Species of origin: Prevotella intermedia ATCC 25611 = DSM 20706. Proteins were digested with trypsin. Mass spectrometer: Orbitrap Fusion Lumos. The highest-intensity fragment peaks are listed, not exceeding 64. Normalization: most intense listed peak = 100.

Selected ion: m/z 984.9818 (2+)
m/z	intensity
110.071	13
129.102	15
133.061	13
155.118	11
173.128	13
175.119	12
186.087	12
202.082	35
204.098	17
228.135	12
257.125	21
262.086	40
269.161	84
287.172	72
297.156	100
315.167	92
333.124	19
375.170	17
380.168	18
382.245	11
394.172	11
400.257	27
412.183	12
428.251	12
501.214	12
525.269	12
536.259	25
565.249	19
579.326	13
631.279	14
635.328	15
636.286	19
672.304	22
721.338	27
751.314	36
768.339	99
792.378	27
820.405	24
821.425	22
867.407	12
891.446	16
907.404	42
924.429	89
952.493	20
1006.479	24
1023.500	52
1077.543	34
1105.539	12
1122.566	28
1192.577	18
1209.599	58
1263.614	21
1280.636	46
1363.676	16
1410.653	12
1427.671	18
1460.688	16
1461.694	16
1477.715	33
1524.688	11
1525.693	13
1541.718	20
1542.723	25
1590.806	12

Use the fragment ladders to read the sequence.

Converting the precursor at m/z 984.9818 (2+) to neutral mass gives 1967.949 Da.

y series (read from the C-terminus; start 19.018, water plus a proton):
y1 133.061: +114.043 = N
y2 204.098: +71.037 = A
y 631.279: +427.181 = a gap (residues unknown)
y 768.339: +137.060 = H
y 867.407: +99.068 = V
y 924.429: +57.022 = G
y 1023.500: +99.071 = V
y 1122.566: +99.066 = V
y 1209.599: +87.033 = S
y 1280.636: +71.037 = A
y 1427.671: +147.035 = M(+15.99)
y 1541.718: +114.047 = N
Spacing between the final y ion and MH+: 427.24 = a gap (residues unknown)

Series: b; read from: N-terminus; start: a proton (1.007):
b 202.082: +201.075 = possibly N + S (order not shown)
b 315.167: +113.085 = L/I
b 428.251: +113.084 = L/I

What the steps support is [201.075 Da]LLNM[Oxidation]ASVVGVH[427.181 Da]AN; they leave the rest open. Each L may be isoleucine.

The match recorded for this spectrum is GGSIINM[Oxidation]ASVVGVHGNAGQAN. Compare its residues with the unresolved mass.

GGS accounts for the 201.075 gap (calc. 201.075).
GNAGQ accounts for the 427.181 gap (calc. 427.182).
The whole peptide comes to 1967.948 Da, against 1967.949 measured.

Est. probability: 0.99
Marked peaks:
* 133.061 = y1 +N
* 204.098 = y2 +A
* 631.279 = y7
* 768.339 = y8 +H
* 867.407 = y9 +V
* 924.429 = y10 +G
* 1023.500 = y11 +V
* 1122.566 = y12 +V
* 1209.599 = y13 +S
* 1280.636 = y14 +A
* 1427.671 = y15 +M[Oxidation]
* 1541.718 = y16 +N
* 202.082 = b3 +GGS
* 315.167 = b4 +I
* 428.251 = b5 +I
* 186.087 = y2-H2O
* 751.314 = y8-NH3
* 907.404 = y10-NH3
* 1006.479 = y11-NH3
* 1105.539 = y12-NH3
* 1192.577 = y13-NH3
* 1263.614 = y14-NH3
* 1363.676 = y15-CH4SO
* 1410.653 = y15-NH3
* 1477.715 = y16-CH4SO
* 1524.688 = y16-NH3
* 1590.806 = y17-CH4SO
* 297.156 = b4-H2O
* 525.269 = b6-NH3
* 672.304 = b7-NH3
* 287.172 = a4
* 400.257 = a5
* 228.135 = int. IN
* 257.125 = int. AGQ
* 262.086 = int. NM[Oxidation]
* 333.124 = int. NM[Oxidation]A
* 375.170 = int. INM[Oxidation]
* 380.168 = int. HGNA
* 110.071 = immonium H
* 1525.693 = y16-NH3 13C
* 1542.723 = y16 13C